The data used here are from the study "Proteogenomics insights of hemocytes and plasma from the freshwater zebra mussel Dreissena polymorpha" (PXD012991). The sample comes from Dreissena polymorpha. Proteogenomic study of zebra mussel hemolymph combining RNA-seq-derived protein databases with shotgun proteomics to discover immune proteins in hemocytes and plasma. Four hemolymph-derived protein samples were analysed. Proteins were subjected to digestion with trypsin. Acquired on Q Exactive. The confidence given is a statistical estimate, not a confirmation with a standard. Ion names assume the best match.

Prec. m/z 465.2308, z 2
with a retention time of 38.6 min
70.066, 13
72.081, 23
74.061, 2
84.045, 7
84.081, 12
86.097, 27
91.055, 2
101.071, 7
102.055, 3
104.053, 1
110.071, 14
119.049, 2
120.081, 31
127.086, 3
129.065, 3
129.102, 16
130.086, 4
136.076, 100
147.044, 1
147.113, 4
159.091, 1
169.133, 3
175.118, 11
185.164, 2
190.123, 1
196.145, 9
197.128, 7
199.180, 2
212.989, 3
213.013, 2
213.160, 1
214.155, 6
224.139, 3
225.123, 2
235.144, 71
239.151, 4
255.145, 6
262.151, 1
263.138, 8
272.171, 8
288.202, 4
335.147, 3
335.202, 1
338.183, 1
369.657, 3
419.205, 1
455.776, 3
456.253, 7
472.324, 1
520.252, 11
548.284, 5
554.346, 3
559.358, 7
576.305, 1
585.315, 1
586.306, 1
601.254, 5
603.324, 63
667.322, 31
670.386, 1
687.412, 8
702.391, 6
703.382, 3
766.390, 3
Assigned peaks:
136.076,immonium Y
235.144,a(2)
603.324,y(5)-CH4SO
120.081,immonium F
667.322,y(5)
72.081,immonium V
70.066,immonium P
520.252,y(4)
175.118,y(1)
263.138,b(2)
272.171,y(2)
456.253,y(4)-CH4SO
255.145,y(2)-NH3
702.391,y(6)-CH4SO
766.390,y(6)
74.061,immonium T
419.205,y(3)
104.053,immonium M
Rank 1: YVFTM[Oxidation]PR
Conf.: 99%
Lower-ranked matches: n/a
Molecular formula: C43H64N10O11S
Monoisotopic mass: 928.4477 Da
Protein match: Alpha-2-macroglobulin (DPMN_107739, A0A9D4K7I7)
Species: Dreissena polymorpha
Neutral mass: 928.447 Da
Residues whose order the peaks leave open: none